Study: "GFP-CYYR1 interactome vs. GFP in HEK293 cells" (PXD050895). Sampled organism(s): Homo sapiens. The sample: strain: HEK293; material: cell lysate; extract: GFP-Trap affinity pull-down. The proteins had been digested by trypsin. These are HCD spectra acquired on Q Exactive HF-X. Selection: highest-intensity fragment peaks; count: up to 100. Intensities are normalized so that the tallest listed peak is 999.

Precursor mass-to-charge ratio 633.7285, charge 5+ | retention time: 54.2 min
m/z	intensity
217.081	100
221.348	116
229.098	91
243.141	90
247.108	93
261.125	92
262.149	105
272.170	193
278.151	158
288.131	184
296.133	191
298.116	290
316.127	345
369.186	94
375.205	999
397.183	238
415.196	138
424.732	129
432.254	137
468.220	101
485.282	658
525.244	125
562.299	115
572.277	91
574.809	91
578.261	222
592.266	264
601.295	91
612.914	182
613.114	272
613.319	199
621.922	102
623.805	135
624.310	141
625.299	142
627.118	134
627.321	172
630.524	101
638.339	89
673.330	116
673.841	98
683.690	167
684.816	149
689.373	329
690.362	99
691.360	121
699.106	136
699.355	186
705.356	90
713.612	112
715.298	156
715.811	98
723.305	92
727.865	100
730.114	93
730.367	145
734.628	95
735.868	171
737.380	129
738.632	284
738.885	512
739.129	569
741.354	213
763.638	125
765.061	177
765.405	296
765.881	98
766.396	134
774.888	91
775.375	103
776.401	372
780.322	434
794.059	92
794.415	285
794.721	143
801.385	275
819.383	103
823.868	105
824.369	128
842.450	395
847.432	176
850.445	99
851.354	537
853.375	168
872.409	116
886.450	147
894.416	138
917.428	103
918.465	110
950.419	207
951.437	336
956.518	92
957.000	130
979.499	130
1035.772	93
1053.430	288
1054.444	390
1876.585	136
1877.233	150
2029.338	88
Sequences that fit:
1. NVTGHYISPFHDIPLKVNSKEENGIPMK: fairly high, 90%
Mods: none | Elemental formula: C142H222N38O42S | Monoisotopic mass: 3163.6125 Da | Mass error: -2.0 ppm | Matched intensity: 18% | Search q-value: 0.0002 | Neutral mass: 3163.606 Da
Identified fragments:
278.15: y2
375.21: y3
917.43: y8
623.81: y11++
673.33: y12++
737.38: y13++
842.45: y15++
956.52: y17++
683.69: y18+++
765.06: y20+++
794.06: y21+++
872.41: b8
684.82: b12++
741.35: b13++
261.13: y2-NH3
624.31: y11++ isotope